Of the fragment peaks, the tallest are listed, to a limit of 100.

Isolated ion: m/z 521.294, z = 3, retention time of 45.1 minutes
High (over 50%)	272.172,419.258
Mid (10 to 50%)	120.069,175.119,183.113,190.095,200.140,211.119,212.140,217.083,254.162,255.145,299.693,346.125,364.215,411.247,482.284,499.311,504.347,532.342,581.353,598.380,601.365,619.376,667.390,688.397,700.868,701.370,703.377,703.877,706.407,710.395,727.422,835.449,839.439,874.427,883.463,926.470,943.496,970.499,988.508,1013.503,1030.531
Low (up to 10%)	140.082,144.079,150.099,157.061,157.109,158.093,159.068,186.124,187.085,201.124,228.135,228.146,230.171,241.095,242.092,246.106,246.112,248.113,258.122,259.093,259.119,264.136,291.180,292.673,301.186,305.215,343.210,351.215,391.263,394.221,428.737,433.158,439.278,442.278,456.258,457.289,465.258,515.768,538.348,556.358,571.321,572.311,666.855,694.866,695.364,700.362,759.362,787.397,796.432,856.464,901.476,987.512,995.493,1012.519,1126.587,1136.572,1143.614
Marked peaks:
157.11 → y_1-H2O
158.09 → y_1-NH3
175.12 → y_1
183.11 → int. LS-H2O
201.12 → int. LS
217.08 → int. SE
228.15 → int. AR
254.16 → y_2-H2O
255.15 → y_2-NH3
259.09 → int. EE
272.17 → y_2
291.18 → y_5-NH3 2+
299.69 → y_5 2+
305.22 → whole tag
346.13 → int. SEE
364.22 → y_6 2+
391.26 → a_1
411.25 → y_3-NH3
419.26 → b_1
428.74 → y_7 2+
433.16 → int. SSEE
456.26 → int. EVAR
482.28 → y_4-NH3
499.31 → y_4
504.35 → a_2
515.77 → y_9 2+
532.34 → b_2
572.31 → y_10 2+
581.35 → y_5-NH3
598.38 → y_5
601.37 → b_3-H2O
619.38 → b_3
688.40 → b_4-H2O
706.41 → b_4
710.40 → y_6-NH3
727.42 → y_6
835.45 → b_5
839.44 → y_7-NH3
856.46 → y_7
926.47 → y_8-NH3
943.50 → y_8
1012.52 → y_9-H2O
1013.50 → y_9-NH3
1030.53 → y_9
1126.59 → y_10-NH3
1143.61 → y_10
Potential peptides:
1. (tmtpro)-NLSSEEVARPR | 99%
PTMs: a TMTpro tag on the N-terminus
Intensity explained: 65%
Cleavages seen: 9 of 10
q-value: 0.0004

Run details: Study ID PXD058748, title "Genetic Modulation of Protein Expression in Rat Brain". Sample organism: Rattus norvegicus. Sample details: material: whole brain. Enzyme used for proteolysis: trypsin. The instrument in this experiment was Orbitrap Fusion; ions were fragmented by HCD.